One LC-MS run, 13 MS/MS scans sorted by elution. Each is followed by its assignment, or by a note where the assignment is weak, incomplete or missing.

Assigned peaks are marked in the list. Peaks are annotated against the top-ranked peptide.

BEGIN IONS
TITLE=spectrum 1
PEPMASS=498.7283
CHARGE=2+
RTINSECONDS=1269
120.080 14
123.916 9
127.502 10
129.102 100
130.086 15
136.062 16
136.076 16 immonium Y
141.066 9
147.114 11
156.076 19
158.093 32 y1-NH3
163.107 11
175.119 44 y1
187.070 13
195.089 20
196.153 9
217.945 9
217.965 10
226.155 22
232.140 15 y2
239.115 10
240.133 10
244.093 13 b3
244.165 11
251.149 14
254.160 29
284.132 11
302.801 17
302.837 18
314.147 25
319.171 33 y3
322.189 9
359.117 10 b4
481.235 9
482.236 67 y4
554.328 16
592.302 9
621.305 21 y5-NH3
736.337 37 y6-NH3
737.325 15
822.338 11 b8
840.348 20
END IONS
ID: GGEDRYSGR
Reliability: probable, 95%
Molecular formula: C39H61N15O16
Bond coverage: 6 of 8
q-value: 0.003

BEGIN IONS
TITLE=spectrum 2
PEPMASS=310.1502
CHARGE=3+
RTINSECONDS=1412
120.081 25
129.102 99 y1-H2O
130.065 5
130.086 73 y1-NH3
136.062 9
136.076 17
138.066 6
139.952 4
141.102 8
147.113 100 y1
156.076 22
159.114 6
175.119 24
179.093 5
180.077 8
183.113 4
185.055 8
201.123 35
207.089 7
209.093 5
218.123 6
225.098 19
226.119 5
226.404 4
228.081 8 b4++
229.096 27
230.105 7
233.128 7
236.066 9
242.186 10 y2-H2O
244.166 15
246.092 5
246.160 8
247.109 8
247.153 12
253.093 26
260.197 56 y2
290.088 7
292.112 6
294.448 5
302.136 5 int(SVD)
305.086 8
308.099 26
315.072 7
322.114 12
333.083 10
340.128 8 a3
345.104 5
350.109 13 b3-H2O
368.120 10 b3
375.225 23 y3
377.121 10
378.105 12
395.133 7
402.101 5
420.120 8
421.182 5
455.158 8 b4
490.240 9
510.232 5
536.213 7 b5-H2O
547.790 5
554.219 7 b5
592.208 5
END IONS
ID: DDHSVDIK
Reliability: possible, 40%
Other contenders: DDHSVDLK (possible, 40%); other (unlikely, 20%)

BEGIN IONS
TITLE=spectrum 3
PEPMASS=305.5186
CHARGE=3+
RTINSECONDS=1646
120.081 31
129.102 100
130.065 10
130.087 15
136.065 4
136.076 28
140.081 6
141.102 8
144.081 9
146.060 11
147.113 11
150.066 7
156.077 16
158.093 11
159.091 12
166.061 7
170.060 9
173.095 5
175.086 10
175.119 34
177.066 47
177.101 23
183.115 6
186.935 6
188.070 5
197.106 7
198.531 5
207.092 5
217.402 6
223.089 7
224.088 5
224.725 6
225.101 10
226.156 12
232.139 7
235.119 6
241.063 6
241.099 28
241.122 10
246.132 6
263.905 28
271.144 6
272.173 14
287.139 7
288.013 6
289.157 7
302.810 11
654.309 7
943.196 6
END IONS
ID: no peptide assigned

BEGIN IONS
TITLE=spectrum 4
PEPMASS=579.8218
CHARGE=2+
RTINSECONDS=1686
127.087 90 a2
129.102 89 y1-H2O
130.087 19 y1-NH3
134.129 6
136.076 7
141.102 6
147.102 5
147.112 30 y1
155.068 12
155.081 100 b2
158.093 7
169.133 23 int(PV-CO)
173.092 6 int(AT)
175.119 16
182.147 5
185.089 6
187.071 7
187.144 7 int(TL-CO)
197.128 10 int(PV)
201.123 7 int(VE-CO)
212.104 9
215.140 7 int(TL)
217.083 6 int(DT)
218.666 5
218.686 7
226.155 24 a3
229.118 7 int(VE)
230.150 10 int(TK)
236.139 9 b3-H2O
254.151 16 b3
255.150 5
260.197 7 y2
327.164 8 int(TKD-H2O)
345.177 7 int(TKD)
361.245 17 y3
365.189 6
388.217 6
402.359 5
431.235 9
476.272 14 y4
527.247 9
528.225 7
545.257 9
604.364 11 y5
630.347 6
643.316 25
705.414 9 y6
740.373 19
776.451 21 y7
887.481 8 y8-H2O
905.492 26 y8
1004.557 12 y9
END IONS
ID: GPVEATKDTLK
Reliability: confident, 99%
Molecular formula: C50H87N13O18
Bond coverage: 9 of 10
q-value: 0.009

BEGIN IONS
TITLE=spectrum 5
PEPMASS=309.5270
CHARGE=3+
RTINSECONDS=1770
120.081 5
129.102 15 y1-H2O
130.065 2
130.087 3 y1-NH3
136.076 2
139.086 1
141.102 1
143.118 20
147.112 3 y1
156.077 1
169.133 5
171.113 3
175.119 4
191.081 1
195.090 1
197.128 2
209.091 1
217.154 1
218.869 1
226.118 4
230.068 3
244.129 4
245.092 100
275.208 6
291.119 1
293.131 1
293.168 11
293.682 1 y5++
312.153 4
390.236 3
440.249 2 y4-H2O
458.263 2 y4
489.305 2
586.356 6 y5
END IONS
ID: GGIIKPDVK
Reliability: likely, 80%
Other contenders: other (unlikely, 20%)

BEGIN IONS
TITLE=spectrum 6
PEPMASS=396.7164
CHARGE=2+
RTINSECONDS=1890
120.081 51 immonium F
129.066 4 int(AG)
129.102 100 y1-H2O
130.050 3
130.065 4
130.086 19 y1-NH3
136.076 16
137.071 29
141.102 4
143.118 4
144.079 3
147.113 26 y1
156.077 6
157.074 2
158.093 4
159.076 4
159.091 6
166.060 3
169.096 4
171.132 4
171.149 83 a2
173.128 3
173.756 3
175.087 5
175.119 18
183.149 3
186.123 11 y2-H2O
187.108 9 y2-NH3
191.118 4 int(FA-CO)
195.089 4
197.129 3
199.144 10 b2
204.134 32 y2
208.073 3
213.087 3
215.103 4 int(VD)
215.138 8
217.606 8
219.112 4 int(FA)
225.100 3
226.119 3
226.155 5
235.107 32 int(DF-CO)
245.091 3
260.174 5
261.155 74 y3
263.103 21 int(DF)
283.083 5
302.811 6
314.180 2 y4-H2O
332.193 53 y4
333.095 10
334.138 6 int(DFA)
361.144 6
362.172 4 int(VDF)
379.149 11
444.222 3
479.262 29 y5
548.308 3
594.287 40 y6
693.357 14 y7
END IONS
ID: VVDFAGGK
Reliability: confident, 99%
Molecular formula: C36H57N9O11
Bond coverage: 7 of 7
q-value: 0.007

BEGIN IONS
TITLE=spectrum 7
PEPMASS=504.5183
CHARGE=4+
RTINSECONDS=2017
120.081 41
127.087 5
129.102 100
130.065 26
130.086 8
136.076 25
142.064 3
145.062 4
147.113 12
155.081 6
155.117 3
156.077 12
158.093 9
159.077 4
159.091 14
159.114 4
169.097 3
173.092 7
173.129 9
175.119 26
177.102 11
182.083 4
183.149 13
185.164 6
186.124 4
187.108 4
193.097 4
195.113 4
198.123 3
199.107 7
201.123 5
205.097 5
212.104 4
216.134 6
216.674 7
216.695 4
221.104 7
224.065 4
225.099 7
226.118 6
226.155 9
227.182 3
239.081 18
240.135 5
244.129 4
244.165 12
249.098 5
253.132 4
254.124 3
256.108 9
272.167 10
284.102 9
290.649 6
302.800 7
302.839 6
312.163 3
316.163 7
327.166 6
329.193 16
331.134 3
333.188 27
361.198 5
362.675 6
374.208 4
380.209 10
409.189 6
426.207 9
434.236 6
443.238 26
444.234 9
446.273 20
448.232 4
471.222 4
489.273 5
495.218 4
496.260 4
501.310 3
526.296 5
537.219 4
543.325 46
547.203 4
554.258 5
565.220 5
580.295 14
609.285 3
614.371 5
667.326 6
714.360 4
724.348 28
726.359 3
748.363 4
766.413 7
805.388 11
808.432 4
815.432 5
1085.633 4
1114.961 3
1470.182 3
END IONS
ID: no reliable match

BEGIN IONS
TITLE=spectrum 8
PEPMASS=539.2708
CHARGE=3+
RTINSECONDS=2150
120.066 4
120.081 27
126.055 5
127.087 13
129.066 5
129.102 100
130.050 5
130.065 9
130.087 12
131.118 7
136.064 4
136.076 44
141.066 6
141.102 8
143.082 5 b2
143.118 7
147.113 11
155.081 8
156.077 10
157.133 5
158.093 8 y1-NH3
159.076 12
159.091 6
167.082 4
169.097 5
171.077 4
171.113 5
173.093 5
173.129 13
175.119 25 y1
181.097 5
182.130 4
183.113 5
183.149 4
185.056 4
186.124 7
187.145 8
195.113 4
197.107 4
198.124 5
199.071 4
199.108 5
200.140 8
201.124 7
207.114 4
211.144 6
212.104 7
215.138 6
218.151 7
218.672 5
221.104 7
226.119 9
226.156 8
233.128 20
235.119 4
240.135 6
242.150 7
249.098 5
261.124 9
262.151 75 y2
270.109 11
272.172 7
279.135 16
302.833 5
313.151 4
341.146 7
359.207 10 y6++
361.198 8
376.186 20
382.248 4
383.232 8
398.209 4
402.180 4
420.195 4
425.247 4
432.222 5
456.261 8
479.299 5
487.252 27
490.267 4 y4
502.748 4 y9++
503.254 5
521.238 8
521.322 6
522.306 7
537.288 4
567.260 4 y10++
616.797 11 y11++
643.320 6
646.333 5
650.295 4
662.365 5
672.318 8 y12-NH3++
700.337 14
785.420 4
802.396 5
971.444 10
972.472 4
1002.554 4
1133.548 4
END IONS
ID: AALQVEGDDARIDSR
Reliability: likely, 80%
Other contenders: other (unlikely, 20%)

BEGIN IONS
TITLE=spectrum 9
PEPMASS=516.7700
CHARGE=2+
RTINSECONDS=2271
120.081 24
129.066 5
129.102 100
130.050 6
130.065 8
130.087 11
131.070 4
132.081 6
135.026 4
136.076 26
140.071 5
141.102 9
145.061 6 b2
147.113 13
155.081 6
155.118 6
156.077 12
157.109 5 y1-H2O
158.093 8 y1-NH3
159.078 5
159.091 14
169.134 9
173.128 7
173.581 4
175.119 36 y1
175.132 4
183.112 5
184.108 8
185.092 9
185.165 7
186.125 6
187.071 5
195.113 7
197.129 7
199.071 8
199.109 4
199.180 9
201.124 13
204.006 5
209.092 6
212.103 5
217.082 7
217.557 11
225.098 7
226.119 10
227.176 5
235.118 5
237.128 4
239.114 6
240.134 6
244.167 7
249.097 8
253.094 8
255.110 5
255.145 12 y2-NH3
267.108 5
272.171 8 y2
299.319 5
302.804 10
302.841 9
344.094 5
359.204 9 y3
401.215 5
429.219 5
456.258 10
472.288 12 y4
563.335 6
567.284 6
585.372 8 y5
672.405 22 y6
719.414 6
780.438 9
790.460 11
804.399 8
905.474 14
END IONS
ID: SGSESLLSPR
Reliability: probable, 95%
Molecular formula: C42H73N13O17
Bond coverage: 7 of 9
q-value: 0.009
Protein match: Nucleolar protein Dnt1-like N-terminal domain-containing protein (CNMCM8927_007152, A0AAN5YSF5)

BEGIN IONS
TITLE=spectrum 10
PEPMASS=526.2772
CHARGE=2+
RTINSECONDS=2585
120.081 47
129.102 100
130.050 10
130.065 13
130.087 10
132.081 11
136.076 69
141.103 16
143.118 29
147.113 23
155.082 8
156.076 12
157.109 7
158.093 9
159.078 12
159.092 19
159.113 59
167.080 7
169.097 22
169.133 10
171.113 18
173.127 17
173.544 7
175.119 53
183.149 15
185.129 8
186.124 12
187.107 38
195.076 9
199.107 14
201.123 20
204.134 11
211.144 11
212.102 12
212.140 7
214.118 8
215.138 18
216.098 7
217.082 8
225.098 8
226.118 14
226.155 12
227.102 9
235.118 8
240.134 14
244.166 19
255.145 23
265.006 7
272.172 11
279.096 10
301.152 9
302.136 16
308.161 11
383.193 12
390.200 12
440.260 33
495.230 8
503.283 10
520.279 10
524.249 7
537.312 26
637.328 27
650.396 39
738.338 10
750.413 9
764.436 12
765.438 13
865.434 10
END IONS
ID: none found

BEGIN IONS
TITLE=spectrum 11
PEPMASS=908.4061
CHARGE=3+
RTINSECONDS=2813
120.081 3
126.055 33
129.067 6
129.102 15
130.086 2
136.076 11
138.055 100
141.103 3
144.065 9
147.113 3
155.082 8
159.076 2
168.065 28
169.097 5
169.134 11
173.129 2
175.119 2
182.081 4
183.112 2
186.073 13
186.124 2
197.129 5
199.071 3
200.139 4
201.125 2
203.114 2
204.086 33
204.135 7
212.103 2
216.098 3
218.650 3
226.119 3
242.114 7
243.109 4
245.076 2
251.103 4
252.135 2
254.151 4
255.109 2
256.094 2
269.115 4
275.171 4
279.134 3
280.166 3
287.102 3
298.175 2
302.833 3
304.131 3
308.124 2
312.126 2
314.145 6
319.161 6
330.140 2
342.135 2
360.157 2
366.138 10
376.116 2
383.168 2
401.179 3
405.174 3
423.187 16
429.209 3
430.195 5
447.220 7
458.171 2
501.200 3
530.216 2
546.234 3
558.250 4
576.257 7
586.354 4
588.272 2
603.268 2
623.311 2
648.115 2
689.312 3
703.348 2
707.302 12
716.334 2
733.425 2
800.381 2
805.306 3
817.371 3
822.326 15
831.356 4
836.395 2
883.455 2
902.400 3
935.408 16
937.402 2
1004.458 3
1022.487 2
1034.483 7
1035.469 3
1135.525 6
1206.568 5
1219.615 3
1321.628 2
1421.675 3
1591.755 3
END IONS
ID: no peptide assigned

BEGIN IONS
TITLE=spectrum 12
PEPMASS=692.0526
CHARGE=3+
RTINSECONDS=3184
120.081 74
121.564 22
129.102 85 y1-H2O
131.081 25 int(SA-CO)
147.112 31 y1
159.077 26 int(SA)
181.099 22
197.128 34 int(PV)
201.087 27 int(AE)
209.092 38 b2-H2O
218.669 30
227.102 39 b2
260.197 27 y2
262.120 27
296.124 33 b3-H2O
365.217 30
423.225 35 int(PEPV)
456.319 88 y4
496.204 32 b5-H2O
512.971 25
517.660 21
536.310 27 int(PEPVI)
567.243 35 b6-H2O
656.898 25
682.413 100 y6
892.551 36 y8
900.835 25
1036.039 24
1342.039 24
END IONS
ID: EPSAEAIVKQEPIPEPVIK
Reliability: probable, 90%
Molecular formula: C94H156N22O30
Bond coverage: 6 of 18
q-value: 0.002

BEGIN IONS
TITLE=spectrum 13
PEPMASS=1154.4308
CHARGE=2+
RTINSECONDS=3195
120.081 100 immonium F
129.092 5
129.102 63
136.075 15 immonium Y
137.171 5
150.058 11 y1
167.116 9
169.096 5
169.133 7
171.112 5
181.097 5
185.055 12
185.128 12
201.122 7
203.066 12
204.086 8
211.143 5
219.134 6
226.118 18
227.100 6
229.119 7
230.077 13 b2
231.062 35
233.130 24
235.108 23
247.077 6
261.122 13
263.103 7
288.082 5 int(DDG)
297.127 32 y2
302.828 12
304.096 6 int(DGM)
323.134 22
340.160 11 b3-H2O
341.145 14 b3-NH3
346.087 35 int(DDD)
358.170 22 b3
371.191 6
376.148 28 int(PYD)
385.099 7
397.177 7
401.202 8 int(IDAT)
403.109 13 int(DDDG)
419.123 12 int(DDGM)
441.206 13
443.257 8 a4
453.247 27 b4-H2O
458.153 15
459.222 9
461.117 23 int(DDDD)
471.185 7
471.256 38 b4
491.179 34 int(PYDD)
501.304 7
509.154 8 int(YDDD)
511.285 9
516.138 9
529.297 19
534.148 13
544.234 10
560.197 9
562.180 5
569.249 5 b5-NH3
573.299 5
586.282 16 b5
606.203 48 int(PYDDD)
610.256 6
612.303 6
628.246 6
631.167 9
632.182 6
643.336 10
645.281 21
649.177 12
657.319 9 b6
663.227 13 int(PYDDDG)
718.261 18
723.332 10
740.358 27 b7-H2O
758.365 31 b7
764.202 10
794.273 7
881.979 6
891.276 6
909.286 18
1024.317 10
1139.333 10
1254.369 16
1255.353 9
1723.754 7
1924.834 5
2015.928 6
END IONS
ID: DNKIDATPYDDDGMDDDDFM
Reliability: probable, 90%
Molecular formula: C94H134N22O42S2
Bond coverage: 8 of 19
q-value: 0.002
Protein match: Eukaryotic translation initiation factor 3 subunit J (HCR1, A0AAN5YP48)

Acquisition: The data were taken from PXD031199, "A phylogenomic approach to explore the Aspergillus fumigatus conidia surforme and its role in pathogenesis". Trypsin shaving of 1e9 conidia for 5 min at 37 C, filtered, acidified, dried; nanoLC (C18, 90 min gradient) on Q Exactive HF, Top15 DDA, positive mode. Conditions of this sample: material: conidial surface peptides (trypsin shaving); medium: potato dextrose agar. Enzyme used for proteolysis: trypsin. The experiment used Q Exactive HF as its mass spectrometer.